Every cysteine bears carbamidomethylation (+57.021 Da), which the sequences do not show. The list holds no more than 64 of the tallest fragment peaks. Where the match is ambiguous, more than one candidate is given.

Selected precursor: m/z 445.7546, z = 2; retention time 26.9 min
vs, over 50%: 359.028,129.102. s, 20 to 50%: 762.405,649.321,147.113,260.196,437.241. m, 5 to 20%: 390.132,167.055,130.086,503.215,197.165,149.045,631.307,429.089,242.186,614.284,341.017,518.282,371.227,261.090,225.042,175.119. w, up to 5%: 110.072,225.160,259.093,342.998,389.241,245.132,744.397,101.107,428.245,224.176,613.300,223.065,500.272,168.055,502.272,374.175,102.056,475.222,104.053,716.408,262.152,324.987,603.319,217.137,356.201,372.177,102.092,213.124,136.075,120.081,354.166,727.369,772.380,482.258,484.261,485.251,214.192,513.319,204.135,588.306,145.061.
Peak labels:
101.107	a1
102.056	E immonium
104.053	M immonium
129.102	y1-H2O
130.086	y1-NH3
147.113	y1
214.192	a2
217.137	int LM-CO
224.176	b2-H2O
225.160	b2-NH3
242.186	b2
245.132	int LM
259.093	int EE
260.196	y2
261.090	int ME
354.166	int EEI-H2O
356.201	b3-NH3
371.227	y3-H2O
372.177	int EEI
374.175	int LME
389.241	y3
390.132	int MEE
437.241	precursor-NH3++
484.261	b4-H2O
500.272	y4-H2O
502.272	b4
503.215	int LMEE
518.282	y4
603.319	a5
613.300	b5-H2O
614.284	b5-NH3
631.307	b5
649.321	y5
727.369	b6-NH3
744.397	b6
762.405	y6
Candidates, best first:
- KLMEEIK (99%)
Modifications: none
Molecular formula: C39H71N9O12S
Error: +0.4 ppm
Intensity explained: 65%
Bond coverage: 6 of 6
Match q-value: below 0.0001
Precursor neutral mass: 889.495 Da

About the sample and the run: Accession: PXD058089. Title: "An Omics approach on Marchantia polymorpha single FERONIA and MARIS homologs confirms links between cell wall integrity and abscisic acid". The biological source of the sample is Marchantia polymorpha. Sample conditions: run type: fraction series; material: thallus with rhizoids; pooled conditions: Tak-1, Tak-2, Mpfer-1, Mpmri-1; extract: strong cation exchange fractionation; fraction: SCX fraction 8. Digestion: trypsin. These are HCD spectra acquired on Q Exactive Plus.